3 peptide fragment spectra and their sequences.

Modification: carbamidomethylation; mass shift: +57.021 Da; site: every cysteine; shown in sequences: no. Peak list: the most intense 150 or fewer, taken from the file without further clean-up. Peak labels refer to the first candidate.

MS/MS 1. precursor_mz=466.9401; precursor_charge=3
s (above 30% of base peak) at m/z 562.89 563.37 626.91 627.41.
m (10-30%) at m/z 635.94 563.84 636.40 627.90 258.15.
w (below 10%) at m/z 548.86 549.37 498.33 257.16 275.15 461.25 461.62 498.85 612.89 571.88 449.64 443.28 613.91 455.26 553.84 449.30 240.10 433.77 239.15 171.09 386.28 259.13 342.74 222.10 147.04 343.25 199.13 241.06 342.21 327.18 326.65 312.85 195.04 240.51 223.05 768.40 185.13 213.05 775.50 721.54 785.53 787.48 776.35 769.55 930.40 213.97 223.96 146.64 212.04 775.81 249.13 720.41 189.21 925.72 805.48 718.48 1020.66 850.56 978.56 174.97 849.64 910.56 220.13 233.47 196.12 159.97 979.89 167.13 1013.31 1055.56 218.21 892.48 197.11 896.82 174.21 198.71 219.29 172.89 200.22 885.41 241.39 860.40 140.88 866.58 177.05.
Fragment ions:
562.89,b9 2+
626.91,b10 2+
258.15,y2-NH3
498.33,b8 2+
257.16,y2-H2O
275.15,y2
461.25,prec-H2O 3+
553.84,b9-H2O 2+
433.77,b7 2+
Top hit: VVIRRLEEEQK
Confidence: very strong
Next best: n/a
Chemical formula: C60H107N19O19; Intensity explained: 41%; Cleavages seen: 4 of 10; From protein: Co-chaperonin GroES (groES, A0A1E7YR33); Protein positions: 10-20

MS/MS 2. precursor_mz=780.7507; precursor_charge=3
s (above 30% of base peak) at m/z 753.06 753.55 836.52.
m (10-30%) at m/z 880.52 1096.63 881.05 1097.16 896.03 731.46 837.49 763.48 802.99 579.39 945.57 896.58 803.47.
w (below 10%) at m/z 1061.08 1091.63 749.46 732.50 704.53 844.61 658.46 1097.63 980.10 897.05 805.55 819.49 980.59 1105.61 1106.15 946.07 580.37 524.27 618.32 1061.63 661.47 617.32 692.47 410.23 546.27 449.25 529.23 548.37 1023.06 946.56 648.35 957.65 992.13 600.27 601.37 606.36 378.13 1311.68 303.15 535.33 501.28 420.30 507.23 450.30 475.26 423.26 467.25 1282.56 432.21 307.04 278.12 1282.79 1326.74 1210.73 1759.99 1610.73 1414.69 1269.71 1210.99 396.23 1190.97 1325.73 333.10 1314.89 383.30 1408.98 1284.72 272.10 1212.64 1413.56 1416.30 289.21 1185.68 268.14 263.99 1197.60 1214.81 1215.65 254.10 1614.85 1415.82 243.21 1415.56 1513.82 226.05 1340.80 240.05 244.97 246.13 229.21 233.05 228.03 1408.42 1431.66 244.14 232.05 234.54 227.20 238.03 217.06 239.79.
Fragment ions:
753.06,y13 2+
836.52,b7
731.46,y6
837.49,b7 isotope
732.50,y6 isotope
704.53,y12 2+
844.61,y7
805.55,b14 2+
819.49,b7-NH3
618.32,b5
617.32,y5-NH3
692.47,b12 2+
957.65,y8
600.27,b5-H2O
535.33,y4
501.28,b4-H2O
Top hit: QQDFVFAPPPQQLLPVTTWK
Confidence: strong
Next best: n/a
Chemical formula: C112H166N26O29; Intensity explained: 36%; Cleavages seen: 7 of 19; From protein: Cytochrome P460 domain-containing protein (BAE27_11125, A0A1E7YLE3); Protein positions: 78-97

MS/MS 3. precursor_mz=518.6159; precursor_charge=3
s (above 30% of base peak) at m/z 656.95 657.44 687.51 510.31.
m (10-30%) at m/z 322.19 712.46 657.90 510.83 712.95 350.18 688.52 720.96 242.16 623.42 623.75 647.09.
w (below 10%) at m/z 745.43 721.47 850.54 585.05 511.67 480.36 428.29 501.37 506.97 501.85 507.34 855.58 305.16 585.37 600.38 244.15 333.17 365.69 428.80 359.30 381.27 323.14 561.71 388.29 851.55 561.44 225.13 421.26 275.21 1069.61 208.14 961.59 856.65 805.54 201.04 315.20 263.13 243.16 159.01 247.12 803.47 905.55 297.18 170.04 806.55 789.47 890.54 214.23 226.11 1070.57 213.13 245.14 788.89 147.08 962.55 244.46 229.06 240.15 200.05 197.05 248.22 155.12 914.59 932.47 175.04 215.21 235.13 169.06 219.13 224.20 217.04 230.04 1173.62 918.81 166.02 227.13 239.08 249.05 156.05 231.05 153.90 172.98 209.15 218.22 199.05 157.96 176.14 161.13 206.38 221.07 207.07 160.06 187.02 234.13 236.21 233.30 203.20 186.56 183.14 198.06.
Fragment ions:
656.95,y12 2+
350.18,b7 2+
720.96,y13 2+
242.16,b2
647.09,b12-H2O 2+
480.36,y4
501.37,a5
855.58,y7
600.38,b6
244.15,y2
381.27,y3
225.13,b2-NH3
961.59,b9
856.65,y7 isotope
962.55,b9 isotope
Top hit: LQGETAVFDIVHPK
Confidence: very strong
Next best: n/a
Chemical formula: C71H112N18O21; Intensity explained: 28%; Cleavages seen: 8 of 13

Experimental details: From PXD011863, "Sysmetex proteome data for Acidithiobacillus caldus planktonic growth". Sample: Acidithiobacillus caldus. The sample was digested using trypsin. Mass spectrometer used: LTQ Orbitrap Elite. MS2 resolution: low (0.5 m/z tolerance).